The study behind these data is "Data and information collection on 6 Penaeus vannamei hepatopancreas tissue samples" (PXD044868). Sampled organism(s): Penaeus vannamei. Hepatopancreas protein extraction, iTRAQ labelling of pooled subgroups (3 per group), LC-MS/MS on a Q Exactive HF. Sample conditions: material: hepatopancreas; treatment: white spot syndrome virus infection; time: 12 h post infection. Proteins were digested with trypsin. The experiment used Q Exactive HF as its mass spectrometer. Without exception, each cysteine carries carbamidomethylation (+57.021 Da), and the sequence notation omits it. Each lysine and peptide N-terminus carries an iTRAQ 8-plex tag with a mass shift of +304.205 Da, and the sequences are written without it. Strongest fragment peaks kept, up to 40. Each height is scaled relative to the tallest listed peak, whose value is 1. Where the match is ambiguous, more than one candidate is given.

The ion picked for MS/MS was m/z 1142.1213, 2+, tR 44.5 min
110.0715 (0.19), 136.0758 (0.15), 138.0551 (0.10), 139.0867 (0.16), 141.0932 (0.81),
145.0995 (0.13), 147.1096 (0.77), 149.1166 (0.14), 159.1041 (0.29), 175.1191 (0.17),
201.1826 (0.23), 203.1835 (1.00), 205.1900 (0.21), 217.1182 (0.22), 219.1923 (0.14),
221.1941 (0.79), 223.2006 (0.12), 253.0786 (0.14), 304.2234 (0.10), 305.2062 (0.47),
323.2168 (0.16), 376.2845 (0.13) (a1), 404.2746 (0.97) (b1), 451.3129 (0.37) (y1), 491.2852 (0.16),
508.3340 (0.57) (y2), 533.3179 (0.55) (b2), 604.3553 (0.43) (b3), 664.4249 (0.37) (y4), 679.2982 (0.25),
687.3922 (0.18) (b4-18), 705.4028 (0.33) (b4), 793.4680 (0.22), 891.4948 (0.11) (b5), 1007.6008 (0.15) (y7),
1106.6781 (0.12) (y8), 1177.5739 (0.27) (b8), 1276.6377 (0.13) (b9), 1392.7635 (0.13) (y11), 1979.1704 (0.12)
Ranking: {"VEATWGNDVTVE[Methyl]GVGK": "speculative"}
Measured neutral mass: 2282.228 Da